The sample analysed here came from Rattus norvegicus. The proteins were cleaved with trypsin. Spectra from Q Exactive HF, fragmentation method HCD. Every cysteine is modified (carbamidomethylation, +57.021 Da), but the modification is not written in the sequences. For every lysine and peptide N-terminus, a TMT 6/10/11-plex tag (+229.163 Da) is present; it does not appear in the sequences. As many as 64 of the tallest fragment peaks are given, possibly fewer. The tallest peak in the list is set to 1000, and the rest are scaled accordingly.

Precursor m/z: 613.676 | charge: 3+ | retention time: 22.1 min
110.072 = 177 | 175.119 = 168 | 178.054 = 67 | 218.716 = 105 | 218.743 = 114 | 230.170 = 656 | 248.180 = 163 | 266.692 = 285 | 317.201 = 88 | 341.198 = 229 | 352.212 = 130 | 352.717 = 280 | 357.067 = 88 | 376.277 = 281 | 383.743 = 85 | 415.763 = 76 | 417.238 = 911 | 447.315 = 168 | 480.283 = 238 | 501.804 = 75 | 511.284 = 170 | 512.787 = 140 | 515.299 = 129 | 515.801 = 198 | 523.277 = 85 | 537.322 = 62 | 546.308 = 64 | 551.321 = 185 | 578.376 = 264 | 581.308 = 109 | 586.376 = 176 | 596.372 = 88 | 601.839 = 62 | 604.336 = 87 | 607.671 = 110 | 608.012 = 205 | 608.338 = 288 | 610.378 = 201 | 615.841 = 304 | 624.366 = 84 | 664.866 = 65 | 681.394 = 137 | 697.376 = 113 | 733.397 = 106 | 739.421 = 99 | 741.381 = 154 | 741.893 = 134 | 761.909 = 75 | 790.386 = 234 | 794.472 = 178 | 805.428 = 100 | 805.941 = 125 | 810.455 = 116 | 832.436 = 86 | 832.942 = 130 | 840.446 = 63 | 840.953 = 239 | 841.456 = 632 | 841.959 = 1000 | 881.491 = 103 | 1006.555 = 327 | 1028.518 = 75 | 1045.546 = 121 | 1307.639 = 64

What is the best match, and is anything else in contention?
SGHLGLPDEGN[Deamidated]RK (confidence 98%)

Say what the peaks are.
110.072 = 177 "imm. H" | 175.119 = 168 "?" | 178.054 = 67 "?" | 218.716 = 105 "?" | 218.743 = 114 "?" | 230.170 = 656 "whole tag" | 248.180 = 163 "?" | 266.692 = 285 "y2²⁺" | 317.201 = 88 "b1" | 341.198 = 229 "b5²⁺" | 352.212 = 130 "?" | 352.717 = 280 "y4²⁺" | 357.067 = 88 "?" | 376.277 = 281 "y1" | 383.743 = 85 "?" | 415.763 = 76 "?" | 417.238 = 911 "y5²⁺" | 447.315 = 168 "?" | 480.283 = 238 "?" | 501.804 = 75 "?" | 511.284 = 170 "b3" | 512.787 = 140 "?" | 515.299 = 129 "?" | 515.801 = 198 "?" | 523.277 = 85 "y7²⁺" | 537.322 = 62 "?" | 546.308 = 64 "?" | 551.321 = 185 "?" | 578.376 = 264 "?" | 581.308 = 109 "?" | 586.376 = 176 "?" | 596.372 = 88 "a4" | 601.839 = 62 "?" | 604.336 = 87 "?" | 607.671 = 110 "prec-H2O³⁺" | 608.012 = 205 "?" | 608.338 = 288 "y9²⁺" | 610.378 = 201 "?" | 615.841 = 304 "?" | 624.366 = 84 "b4" | 664.866 = 65 "y10²⁺" | 681.394 = 137 "b5" | 697.376 = 113 "?" | 733.397 = 106 "y11²⁺" | 739.421 = 99 "?" | 741.381 = 154 "?" | 741.893 = 134 "?" | 761.909 = 75 "y12²⁺" | 790.386 = 234 "?" | 794.472 = 178 "b6" | 805.428 = 100 "?" | 805.941 = 125 "?" | 810.455 = 116 "?" | 832.436 = 86 "?" | 832.942 = 130 "?" | 840.446 = 63 "?" | 840.953 = 239 "?" | 841.456 = 632 "?" | 841.959 = 1000 "?" | 881.491 = 103 "?" | 1006.555 = 327 "b8" | 1028.518 = 75 "y7-NH3" | 1045.546 = 121 "y7" | 1307.639 = 64 "b11"

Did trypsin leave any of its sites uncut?
1; cleavage was missed after R12.

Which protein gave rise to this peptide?
Secretogranin-2 (Scg2, P10362), residues 287 to 299 (not unique: other genes encoding it, 1).

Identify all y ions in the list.
y1, y2, y4, y5, y7, y9, y10, y11 and y12.